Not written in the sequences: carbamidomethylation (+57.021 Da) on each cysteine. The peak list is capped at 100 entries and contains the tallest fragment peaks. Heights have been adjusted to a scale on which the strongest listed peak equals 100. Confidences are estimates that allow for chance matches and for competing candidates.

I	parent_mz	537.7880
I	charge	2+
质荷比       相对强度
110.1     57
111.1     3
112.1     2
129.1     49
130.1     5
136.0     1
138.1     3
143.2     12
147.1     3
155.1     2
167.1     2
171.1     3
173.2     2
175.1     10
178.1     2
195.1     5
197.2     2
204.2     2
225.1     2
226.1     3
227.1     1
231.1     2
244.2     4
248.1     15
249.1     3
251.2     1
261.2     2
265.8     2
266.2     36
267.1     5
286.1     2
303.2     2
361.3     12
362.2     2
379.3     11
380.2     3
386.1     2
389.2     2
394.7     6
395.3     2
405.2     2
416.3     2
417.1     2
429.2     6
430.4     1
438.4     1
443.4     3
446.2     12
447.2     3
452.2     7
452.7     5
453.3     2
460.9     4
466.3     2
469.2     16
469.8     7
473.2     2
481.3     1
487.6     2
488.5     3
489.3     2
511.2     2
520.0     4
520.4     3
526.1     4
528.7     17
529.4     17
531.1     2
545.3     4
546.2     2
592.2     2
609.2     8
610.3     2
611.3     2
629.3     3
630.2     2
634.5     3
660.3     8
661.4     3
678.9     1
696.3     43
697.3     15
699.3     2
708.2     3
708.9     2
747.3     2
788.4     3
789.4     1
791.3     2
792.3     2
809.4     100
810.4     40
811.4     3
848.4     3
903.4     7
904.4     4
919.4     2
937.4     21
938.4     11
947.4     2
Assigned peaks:
175.1,y1+
244.2,y2-H2O+
248.1,b2-H2O+
266.2,b2+
361.3,b3-H2O+
379.3,b3+
380.2,b3+ M+1
429.2,y4-NH3+
430.4,y4-NH3+ M+1
446.2,y4+
447.2,y4+ M+1
469.2,y8++
528.7,precursor-H2O++
609.2,y5+
610.3,y5+ M+1
629.3,b5+
696.3,y6+
697.3,y6+ M+1
791.3,y7-H2O+
809.4,y7+
810.4,y7+ M+1
937.4,y8+
938.4,y8+ M+1
First choice: HKISYPSSR
Probability: 99%
Alternatives: none
Chemical formula: C47H75N15O14
Matched intensity: 54%
Cleavages seen: 6 of 8
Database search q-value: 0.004
From protein: Semenogelin-2 (SEMG2, Q02383)
Peptide ends: one end was not made by the enzyme

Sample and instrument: The biological source of the sample is Homo sapiens. Experimental condition: material: cervical cytology cells (ThinPrep liquid-based sample); method: Orbitrap Fusion Lumos, DDA. Digest: trypsin. MS2 resolution: low (0.5 m/z tolerance).